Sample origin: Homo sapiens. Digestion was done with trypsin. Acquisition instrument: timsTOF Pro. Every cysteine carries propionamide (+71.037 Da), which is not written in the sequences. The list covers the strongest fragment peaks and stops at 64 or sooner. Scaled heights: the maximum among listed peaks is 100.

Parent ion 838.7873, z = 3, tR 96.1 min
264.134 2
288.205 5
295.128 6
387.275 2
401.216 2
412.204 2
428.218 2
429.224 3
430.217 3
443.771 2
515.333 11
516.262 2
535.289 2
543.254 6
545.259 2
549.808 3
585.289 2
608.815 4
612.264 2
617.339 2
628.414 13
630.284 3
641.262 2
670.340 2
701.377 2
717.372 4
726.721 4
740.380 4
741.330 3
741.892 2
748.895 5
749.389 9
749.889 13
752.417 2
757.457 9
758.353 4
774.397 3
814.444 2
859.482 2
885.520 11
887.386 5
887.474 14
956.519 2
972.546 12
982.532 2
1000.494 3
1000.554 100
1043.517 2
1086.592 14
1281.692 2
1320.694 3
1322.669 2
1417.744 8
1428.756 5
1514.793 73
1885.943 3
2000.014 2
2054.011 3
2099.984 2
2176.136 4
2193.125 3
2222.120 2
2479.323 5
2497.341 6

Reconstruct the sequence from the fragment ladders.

The neutral mass is 2513.340 Da for the 3+ precursor at m/z 838.7873.

y series, reading in from the C-terminus, initial value water plus a proton (19.018):
y2 288.205: +269.187 = perhaps L/I + R (order unknown)
y3 387.275: +99.070 = V
y4 515.333: +128.058 = Q
y5 628.414: +113.081 = L/I
y6 757.457: +129.043 = E
y7 885.520: +128.063 = Q
y8 972.546: +87.026 = S
y9 1086.592: +114.046 = N
y11 1320.694: +234.102 = perhaps A + Y, or F + S, or H + P (order unknown)
y12 1417.744: +97.050 = P
y13 1514.793: +97.049 = P
The last y ion falls 999.55 short of MH+, which corresponds to residues not identified by this step

b-ion series, N-terminus onward, starting at 1.007 (a proton):
b? 717.372: +716.365 = residues not identified by this step
b? 774.397: +57.025 = G
b? 887.474: +113.077 = L/I
b? 1000.554: +113.080 = L/I
b? 1281.692: +281.138 = residues not identified by this step
b? 1428.756: +147.064 = F
b? 2000.014: +571.258 = residues not identified by this step

Given the precursor mass, the b ion at 1281.692 and the y ion at 1320.694 break bonds that are 87.03 apart: S

The steps fix <716.365>GLLPPSFNSQELQV<269.187>, where a mass stands for residues that they leave open. L stands for leucine or isoleucine, which have the same mass.

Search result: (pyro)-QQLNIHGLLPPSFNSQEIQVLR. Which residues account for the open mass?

The gap of 716.365 is (pyro)-QQLNIH, calculated 716.361.
The gap of 269.187 is LR, calculated 269.185.
Its calculated mass is 2513.339 Da, and the precursor gives 2513.340.

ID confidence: 99%
Peak identities: 288.205 -> y2; 387.275 -> y3; 515.333 -> y4; 535.289 -> y9-17(2+); 543.254 -> internal-PPSFN; 608.815 -> y10-17(2+); 617.339 -> y10(2+); 628.414 -> y5; 630.284 -> internal-PPSFNS; 717.372 -> b6; 748.895 -> y13-18(2+); 749.389 -> y13-17(2+); 749.889 -> y13-17(2+) isotope; 757.457 -> y6; 774.397 -> b7; 814.444 -> y14(2+); 859.482 -> a8; 885.520 -> y7; 887.474 -> b8; 972.546 -> y8; 982.532 -> b9-18; 1000.554 -> b9; 1086.592 -> y9; 1281.692 -> b12; 1320.694 -> y11; 1417.744 -> y12; 1428.756 -> b13; 1514.793 -> y13; 2000.014 -> b18